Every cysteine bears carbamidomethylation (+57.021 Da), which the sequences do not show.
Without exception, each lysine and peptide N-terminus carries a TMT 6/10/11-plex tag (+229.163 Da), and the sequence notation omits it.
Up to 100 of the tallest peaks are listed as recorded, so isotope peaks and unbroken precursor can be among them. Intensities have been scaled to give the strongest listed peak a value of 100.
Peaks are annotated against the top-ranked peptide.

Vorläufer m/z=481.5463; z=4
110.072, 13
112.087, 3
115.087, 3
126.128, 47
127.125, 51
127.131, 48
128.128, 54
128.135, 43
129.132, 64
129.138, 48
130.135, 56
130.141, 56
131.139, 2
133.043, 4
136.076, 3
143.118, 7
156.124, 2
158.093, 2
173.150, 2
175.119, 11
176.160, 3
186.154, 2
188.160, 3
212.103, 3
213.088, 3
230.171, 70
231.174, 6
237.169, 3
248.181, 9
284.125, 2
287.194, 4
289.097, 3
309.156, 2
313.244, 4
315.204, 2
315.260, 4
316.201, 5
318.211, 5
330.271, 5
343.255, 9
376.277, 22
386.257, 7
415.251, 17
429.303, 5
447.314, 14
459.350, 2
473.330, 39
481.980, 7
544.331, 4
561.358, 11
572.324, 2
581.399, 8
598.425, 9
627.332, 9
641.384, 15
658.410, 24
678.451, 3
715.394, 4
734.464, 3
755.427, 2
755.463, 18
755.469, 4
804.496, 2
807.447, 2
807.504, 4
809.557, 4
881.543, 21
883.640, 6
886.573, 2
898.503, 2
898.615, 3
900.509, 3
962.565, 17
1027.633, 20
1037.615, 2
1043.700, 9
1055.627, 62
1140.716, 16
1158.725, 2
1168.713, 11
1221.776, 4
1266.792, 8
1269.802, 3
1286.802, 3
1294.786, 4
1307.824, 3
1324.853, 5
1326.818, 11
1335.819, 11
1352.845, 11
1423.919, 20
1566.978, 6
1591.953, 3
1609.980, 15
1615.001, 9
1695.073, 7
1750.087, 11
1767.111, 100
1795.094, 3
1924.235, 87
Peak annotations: 230.171: cleaved tag, 129.132: reporter, 1055.627: b(6)+, 130.141: reporter, 130.135: reporter, 128.128: reporter, 127.125: reporter, 127.131: reporter, 129.138: reporter, 126.128: reporter, 128.135: reporter, 658.410: y(4)+, 376.277: y(1)+, 1027.633: a(6)+, 755.463: y(5)+, 415.251: b(2)+, 1140.716: a(7)+, 641.384: y(4)-NH3+, 447.314: y(2)+, 1168.713: b(7)+, 561.358: y(3)+, 627.332: b(4)+, 231.174: cleaved tag isotope, 429.303: y(2)-H2O+, 287.194: b(1)+, 544.331: y(3)-NH3+, 131.139: reporter, 284.125: int PDA, 309.156: int PPN, 1037.615: b(6)-H2O+
Proposed peptides: {"GQPDAKIPPNAK": "99%"}
Mods: only the fixed ones; Chemical formula: C78[13C]12H150N19[15N]3O23; Calculated mass: 1922.1558 Da; Precursor error: +0.2 ppm; Intensity explained: 57%; Bonds covered: 9 of 11; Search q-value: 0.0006; From protein: Peptidyl-prolyl cis-trans isomerase FKBP3 (FKBP3, Q00688); Location: 202-213; Taxon: Homo sapiens; Observed mass: 1922.156 Da; Order taken from the database: P3-D4, A5-K6

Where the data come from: In terms of species, the sample is from Homo sapiens. Conditions of this sample: strain: iPSC line with NKX2-1 GFP and SFTPC tdTomato reporters; material: iPSC-derived alveolar epithelial type 2 cells; genotype: doxycycline-inducible KRAS G12D in AAVS1; extract: whole proteome; tmt mix: doxycycline vs vehicle. For digestion, trypsin was used. Mass spectrometer used: Q Exactive HF-X. Processing: isotope clusters collapsed and converted to charge 1; other peaks left as measured.